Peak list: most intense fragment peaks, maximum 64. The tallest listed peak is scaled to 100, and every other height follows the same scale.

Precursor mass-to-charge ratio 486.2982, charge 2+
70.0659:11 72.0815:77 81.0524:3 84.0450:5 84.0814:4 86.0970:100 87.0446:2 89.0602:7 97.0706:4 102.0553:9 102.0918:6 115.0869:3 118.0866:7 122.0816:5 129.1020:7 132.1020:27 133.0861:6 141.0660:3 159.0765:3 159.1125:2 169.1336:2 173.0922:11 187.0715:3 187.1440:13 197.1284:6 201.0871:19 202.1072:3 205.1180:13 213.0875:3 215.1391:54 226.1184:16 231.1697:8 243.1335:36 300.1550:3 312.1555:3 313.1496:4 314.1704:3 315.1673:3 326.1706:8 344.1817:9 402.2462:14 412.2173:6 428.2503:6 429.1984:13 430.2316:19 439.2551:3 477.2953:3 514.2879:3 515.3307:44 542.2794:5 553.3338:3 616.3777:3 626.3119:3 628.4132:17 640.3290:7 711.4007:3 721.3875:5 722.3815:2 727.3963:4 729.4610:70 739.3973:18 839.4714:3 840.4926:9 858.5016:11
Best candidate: LETIINRL
Chance of being right: 0.50
Runners-up: LETLLRQV 0.30; LETLLRNI 0.15
Another sequence also explains some of the peaks.
Marked peaks, assuming the first:
* 84.0450 = imm E-H2O
* 86.0970 = imm L/I
* 102.0553 = imm E
* 132.1020 = y1
* 215.1391 = a2
* 243.1335 = b2
* 326.1706 = b3-H2O
* 344.1817 = b3
* 402.2462 = y3
* 439.2551 = b4-H2O
* 477.2953 = prec-H2O^2+
* 515.3307 = y4
* 628.4132 = y5
* 729.4610 = y6
* 840.4926 = b7
* 858.5016 = y7

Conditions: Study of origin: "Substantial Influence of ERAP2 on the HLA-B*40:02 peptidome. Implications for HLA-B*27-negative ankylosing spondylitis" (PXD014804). Sample organism: Homo sapiens. Conditions of this sample: strain: HMy2.C1R transfected with HLA-B*40:02; material: B lymphoblastoid cells; extract: HLA class I-bound peptides (W6/32 immunoaffinity, acid elution). Measurement was carried out with no protease digestion. MS instrument: Q Exactive | fragmentation: HCD.